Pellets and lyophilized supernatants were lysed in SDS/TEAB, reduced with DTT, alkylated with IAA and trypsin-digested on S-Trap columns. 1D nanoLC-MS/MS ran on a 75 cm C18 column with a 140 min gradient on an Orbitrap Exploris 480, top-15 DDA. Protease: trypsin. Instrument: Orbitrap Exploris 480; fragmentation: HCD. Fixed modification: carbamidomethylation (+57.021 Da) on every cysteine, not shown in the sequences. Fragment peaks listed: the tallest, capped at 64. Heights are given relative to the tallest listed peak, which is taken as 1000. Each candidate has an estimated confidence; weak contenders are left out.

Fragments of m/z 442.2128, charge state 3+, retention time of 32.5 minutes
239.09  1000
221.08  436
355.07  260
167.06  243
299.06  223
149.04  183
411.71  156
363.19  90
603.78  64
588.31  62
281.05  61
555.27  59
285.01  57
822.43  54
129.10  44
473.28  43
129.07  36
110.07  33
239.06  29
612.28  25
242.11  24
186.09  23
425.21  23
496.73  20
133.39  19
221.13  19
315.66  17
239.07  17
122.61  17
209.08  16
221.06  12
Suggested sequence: TNADTPHDAGVAR
Probability correct: 99%
Lower-ranked matches: none found
PTMs: none; Calculated monoisotopic mass: 1323.6167 Da; Matched intensity: 17%; Observed mass: 1323.617 Da; Residues whose order the peaks leave open: A3-T5, A9-R13
Ion assignments:
473.28	y5
588.31	y6
363.19	y7(2+)
822.43	y8
411.71	y8(2+)
555.27	y11(2+)
612.28	y12(2+)
603.78	y12-NH3(2+)
110.07	Imm-H